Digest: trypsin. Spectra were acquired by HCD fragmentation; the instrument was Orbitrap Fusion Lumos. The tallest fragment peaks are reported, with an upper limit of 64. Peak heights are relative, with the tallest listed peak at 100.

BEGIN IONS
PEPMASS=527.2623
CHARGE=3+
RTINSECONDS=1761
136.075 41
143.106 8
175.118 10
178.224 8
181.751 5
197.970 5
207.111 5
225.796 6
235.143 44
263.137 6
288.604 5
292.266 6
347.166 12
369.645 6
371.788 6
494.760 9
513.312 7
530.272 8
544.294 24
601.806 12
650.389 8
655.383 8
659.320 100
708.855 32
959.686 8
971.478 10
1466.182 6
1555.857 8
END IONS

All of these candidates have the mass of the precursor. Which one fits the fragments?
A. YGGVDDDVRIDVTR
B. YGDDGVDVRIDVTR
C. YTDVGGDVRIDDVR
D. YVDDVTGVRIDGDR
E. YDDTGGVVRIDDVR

Choose D, YVDDVTGVRIDGDR. Matching b and y ions: 2 for A, 2 for B, 2 for C, 8 for D and 2 for E.

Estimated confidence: firm, 99%
Ion assignments:
mz,ion
659.320,y12++
235.143,a2
136.075,imm(Y)
708.855,y13++
544.294,y10++
347.166,y3
601.806,y11++
175.118,y1
971.478,y9-NH3
494.760,y9++
263.137,b2